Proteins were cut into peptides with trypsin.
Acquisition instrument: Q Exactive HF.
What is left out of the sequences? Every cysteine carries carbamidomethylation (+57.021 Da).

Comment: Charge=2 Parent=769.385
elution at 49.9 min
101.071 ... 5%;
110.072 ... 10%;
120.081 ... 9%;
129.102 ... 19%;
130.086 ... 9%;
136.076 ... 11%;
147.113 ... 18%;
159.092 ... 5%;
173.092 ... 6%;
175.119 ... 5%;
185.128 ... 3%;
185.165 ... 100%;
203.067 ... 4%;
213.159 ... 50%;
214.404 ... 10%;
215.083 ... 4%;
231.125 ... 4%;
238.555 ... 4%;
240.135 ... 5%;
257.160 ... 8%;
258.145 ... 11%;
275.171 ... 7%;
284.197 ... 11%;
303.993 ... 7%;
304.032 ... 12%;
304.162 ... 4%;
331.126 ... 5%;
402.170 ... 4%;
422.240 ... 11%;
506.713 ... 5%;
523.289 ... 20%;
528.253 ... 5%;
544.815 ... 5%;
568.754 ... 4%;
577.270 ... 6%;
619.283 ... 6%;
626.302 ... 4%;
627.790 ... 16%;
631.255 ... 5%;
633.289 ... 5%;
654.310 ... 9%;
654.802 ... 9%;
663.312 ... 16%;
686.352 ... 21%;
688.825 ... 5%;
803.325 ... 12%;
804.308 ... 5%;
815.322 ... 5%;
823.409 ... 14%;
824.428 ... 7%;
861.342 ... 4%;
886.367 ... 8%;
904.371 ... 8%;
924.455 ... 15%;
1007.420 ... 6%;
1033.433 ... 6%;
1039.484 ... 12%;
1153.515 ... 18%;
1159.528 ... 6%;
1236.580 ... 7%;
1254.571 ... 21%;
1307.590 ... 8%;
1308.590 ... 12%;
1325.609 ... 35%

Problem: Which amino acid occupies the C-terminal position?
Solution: Lysine [K].

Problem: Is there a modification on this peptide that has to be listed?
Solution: Nope.

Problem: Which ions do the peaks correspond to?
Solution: 147.113 (y1 +K); 275.171 (y2 +Q); 422.240 (y3 +F); 523.289 (y4 +T); 686.352 (y5 +Y); 823.409 (y6 +H); 924.455 (y7 +T); 1039.484 (y8 +D); 1153.515 (y9 +N); 577.270 (y9^2+); 1254.571 (y10 +T); 627.790 (y10^2+); 1325.609 (y11 +A); 663.312 (y11^2+); 213.159 (b2 +VI); 284.197 (b3 +A); 129.102 (y1-H2O); 130.086 (y1-NH3); 257.160 (y2-H2O); 258.145 (y2-NH3); 568.754 (y9-NH3^2+); 619.283 (y10-NH3^2+); 1307.590 (y11-H2O); 1308.590 (y11-NH3); 654.310 (y11-H2O^2+); 654.802 (y11-NH3^2+); 185.165 (a2); 173.092 (internal AT); 185.128 (internal IA); 331.126 (internal TND); 101.071 (imm Q); 110.072 (imm H); 120.081 (imm F); 136.076 (imm Y)

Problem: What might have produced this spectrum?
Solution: VIATNDTHYTFQK
Confidence: confident
Also possible: n/a

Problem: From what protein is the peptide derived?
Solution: DNA polymerase III subunit alpha (HCCG_02021, A0ABN0BDN8), residues 207 to 219 (not unique: other genes encoding it, 1).